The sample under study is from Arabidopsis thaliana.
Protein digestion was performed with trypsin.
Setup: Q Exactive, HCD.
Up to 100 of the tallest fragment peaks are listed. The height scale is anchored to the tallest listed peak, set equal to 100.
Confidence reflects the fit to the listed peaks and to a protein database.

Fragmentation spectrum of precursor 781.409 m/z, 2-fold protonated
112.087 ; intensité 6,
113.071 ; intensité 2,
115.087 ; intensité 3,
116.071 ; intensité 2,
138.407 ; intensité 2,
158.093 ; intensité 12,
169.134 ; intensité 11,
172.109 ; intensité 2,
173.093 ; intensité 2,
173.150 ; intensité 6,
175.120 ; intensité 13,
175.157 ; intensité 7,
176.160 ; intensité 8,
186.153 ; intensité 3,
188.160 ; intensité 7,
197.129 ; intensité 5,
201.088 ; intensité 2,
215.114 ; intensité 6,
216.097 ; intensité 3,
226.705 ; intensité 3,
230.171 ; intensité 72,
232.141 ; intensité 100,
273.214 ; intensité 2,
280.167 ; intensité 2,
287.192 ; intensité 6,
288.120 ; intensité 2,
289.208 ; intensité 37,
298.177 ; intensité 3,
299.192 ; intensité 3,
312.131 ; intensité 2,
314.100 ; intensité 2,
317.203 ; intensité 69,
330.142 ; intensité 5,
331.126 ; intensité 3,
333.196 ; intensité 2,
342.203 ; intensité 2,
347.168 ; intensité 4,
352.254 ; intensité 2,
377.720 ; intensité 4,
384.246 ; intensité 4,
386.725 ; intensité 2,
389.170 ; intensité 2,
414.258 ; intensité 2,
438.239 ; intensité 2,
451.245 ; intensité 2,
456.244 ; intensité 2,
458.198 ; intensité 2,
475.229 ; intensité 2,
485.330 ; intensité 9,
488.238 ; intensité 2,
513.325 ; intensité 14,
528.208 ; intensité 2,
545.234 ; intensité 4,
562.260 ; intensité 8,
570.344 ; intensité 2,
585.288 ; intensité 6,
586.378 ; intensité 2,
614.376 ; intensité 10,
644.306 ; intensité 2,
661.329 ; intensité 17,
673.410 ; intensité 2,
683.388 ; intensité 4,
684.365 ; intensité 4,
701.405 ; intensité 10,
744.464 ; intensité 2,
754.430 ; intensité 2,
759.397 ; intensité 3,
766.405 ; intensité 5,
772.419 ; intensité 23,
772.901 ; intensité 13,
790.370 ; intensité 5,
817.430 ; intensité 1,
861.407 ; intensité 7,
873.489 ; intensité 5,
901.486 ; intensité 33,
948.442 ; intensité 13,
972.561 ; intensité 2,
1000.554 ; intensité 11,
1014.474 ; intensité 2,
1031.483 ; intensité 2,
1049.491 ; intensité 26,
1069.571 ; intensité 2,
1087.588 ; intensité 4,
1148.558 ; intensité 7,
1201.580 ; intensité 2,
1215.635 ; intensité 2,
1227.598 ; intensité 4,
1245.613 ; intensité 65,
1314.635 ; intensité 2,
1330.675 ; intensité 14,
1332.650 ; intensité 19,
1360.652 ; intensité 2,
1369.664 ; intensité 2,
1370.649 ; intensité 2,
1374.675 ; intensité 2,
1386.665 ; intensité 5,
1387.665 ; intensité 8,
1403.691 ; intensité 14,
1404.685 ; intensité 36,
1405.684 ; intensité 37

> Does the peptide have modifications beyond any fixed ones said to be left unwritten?
Yes. Reportable: a TMT 6/10/11-plex tag on the N-terminus.

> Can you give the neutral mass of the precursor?
That works out to 1560.803 Da: (m/z − 1.00728) × 2.

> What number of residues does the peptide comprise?
The peptide is 13 residues long.

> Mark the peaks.
* 175.120 = y(1)
* 232.141 = y(2)
* 347.168 = y(3)
* 475.229 = y(4)
* 562.260 = y(5)
* 661.329 = y(6)
* 790.370 = y(7)
* 861.407 = y(8)
* 948.442 = y(9)
* 1049.491 = y(10)
* 1148.558 = y(11)
* 1245.613 = y(12)
* 317.203 = b(1)
* 414.258 = b(2)
* 513.325 = b(3)
* 614.376 = b(4)
* 701.405 = b(5)
* 901.486 = b(7)
* 1000.554 = b(8)
* 1087.588 = b(9)
* 1215.635 = b(10)
* 1330.675 = b(11)
* 158.093 = y(1)-NH3
* 215.114 = y(2)-NH3
* 330.142 = y(3)-NH3
* 458.198 = y(4)-NH3
* 545.234 = y(5)-NH3
* 644.306 = y(6)-NH3
* 1031.483 = y(10)-H2O
* 1227.598 = y(12)-H2O
* 683.388 = b(5)-H2O
* 754.430 = b(6)-H2O
* 1069.571 = b(9)-H2O
* 289.208 = a(1)
* 485.330 = a(3)
* 586.378 = a(4)
* 673.410 = a(5)
* 873.489 = a(7)
* 972.561 = a(8)
* 772.901 = p-NH3(2+)
* 169.134 = int(PV-CO)
* 173.093 = int(AE-CO)
* 197.129 = int(PV)
* 201.088 = int(AE)
* 216.097 = int(SQ)
* 280.167 = int(PVT-H2O)
* 288.120 = int(SAE)
* 298.177 = int(PVT)
* 331.126 = int(SQD)
* 389.170 = int(TSAE)
* 456.244 = int(PVTSA)
* 585.288 = int(PVTSAE)
* 112.087 = immonium R-NH3
* 230.171 = cleaved tag

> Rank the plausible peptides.
(+229.16)-SPVTSAEVSQDGR (0.99)

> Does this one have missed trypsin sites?
The peptide contains none.